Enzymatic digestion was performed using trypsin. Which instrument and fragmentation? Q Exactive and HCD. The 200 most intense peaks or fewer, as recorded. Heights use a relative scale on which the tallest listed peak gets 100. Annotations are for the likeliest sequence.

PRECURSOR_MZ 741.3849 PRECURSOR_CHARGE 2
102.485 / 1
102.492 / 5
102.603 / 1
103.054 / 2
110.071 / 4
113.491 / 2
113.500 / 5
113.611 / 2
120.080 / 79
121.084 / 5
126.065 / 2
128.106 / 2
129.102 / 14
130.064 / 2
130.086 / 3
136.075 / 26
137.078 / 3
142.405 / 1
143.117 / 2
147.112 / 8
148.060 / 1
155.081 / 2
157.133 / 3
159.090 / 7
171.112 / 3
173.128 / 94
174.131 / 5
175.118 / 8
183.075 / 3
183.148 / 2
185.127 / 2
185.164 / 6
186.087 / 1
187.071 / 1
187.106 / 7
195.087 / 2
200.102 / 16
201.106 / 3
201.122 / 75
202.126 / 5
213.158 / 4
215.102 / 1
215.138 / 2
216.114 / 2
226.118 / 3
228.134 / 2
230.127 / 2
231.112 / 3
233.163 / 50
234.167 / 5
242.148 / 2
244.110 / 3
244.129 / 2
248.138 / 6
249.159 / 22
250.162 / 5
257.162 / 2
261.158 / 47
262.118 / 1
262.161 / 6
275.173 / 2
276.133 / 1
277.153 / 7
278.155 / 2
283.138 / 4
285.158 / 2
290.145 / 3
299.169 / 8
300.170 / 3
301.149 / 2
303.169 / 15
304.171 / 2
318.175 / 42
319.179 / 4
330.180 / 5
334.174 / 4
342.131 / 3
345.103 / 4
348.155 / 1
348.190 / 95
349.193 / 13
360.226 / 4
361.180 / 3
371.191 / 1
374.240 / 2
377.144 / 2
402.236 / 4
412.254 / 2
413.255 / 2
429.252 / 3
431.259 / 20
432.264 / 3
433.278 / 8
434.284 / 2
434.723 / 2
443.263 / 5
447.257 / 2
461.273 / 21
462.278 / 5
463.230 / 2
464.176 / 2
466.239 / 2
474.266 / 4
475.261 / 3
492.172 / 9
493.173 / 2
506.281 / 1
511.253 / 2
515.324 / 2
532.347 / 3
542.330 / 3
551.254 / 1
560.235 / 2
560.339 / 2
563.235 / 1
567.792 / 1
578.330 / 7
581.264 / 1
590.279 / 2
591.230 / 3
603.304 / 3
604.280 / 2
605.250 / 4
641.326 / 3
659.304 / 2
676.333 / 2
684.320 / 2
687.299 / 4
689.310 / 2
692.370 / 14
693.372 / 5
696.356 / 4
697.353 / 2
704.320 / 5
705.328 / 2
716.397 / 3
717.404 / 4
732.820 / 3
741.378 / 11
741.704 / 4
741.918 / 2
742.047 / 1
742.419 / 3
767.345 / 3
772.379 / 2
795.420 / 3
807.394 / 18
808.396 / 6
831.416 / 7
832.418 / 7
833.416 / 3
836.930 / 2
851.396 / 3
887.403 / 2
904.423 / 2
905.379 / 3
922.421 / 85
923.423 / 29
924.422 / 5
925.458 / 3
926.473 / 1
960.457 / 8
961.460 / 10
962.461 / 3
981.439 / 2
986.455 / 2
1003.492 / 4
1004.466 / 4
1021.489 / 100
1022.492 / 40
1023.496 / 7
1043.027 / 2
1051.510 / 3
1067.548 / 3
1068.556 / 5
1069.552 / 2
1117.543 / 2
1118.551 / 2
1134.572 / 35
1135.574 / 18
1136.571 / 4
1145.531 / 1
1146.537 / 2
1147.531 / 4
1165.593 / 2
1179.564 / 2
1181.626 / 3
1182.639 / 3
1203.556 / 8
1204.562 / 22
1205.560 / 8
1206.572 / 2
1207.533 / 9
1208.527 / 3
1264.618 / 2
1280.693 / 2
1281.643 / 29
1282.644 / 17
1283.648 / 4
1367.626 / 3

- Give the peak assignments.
  * 147.112 = y1 +K
* 261.158 = y2 +N
* 318.175 = y3 +G
* 431.259 = y4 +I
* 578.330 = y5 +F
* 692.370 = y6 +N
* 807.394 = y7 +D
* 922.421 = y8 +D
* 1021.489 = y9 +V
* 511.253 = y9²⁺
* 1134.572 = y10 +L
* 567.792 = y10²⁺
* 1281.643 = y11 +F
* 641.326 = y11²⁺
* 201.122 = b2 +SI
* 348.190 = b3 +F
* 461.273 = b4 +L
* 560.339 = b5 +V
* 1051.510 = b9
* 129.102 = y1-H2O
* 130.086 = y1-NH3
* 244.129 = y2-NH3
* 301.149 = y3-NH3
* 1004.466 = y9-NH3
* 1117.543 = y10-NH3
* 1264.618 = y11-NH3
* 330.180 = b3-H2O
* 443.263 = b4-H2O
* 542.330 = b5-H2O
* 772.379 = b7-H2O
* 887.403 = b8-NH3
* 173.128 = a2
* 433.278 = a4
* 532.347 = a5
* 741.378 = prec²⁺
* 143.117 = IG-CO internal
* 171.112 = IG internal
* 185.164 = LV-CO internal
* 187.106 = VD-CO internal
* 213.158 = LV internal
* 215.102 = VD internal
* 262.118 = NF internal
* 345.103 = DDN internal
* 360.226 = FLV internal
* 374.240 = IFL internal
* 377.144 = DNF internal
* 492.172 = DDNF internal
* 120.080 = F immonium
* 121.084 = F immonium isotope
* 174.131 = a2 isotope
* 202.126 = b2 isotope
* 262.161 = y2 isotope
* 319.179 = y3 isotope
* 349.193 = b3 isotope
* 432.264 = y4 isotope
* 434.284 = a4 isotope
* 462.278 = b4 isotope
* 493.173 = DDNF internal isotope
* 693.372 = y6 isotope
* 808.396 = y7 isotope
* 923.423 = y8 isotope
* 924.422 = y8 2nd isotope
* 1022.492 = y9 isotope
* 1023.496 = y9 2nd isotope
* 1118.551 = y10-NH3 isotope
* 1135.574 = y10 isotope
* 1136.571 = y10 2nd isotope
* 1282.644 = y11 isotope
* 1283.648 = y11 2nd isotope

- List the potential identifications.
  SIFLVDDNFIGNK [99%]

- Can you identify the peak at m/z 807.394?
  At m/z 807.394: y7, corresponding to the last 7 residues (DNFIGNK), charge 1+.

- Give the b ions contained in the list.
  b2, b3, b4, b5 and b9.